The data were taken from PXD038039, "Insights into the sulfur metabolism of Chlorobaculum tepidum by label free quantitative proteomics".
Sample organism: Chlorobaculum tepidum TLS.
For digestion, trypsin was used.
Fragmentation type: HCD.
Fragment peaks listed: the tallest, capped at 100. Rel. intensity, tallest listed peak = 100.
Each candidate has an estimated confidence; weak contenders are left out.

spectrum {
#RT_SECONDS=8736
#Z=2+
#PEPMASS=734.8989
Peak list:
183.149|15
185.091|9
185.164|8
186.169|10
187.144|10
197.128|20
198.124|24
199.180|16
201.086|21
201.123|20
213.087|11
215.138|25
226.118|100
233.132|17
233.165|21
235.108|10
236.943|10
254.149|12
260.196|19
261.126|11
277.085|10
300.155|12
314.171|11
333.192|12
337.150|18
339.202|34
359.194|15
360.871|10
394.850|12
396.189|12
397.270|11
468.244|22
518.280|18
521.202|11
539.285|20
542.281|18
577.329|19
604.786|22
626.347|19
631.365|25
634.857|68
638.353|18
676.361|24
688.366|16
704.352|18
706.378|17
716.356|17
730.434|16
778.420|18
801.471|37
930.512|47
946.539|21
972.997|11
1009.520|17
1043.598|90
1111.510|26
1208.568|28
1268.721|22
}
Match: AEPQLEAVIEEIK (prob. 99%)
Intensity explained: 40%; Backbone bonds with an ion: 8 of 12; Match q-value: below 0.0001; From protein: Light-independent protochlorophyllide reductase subunit N (bchN, Q9F716); Protein positions: 76-88; Order not shown by the fragments: A1-E2, P3-Q4, I12-K13
Annotated peaks: b2+ at 201.086, y2+ at 260.196, internal EAV at 300.155, internal LEA at 314.171, internal PQL at 339.202, internal EPQL at 468.244, y4+ at 518.280, b5+ at 539.285, y10-H2O++ at 577.329, y11-NH3++ at 626.347, y5+ at 631.365, y11++ at 634.857, internal PQLEAV at 638.353, y6+ at 730.434, y7+ at 801.471, y8+ at 930.512, y9+ at 1043.598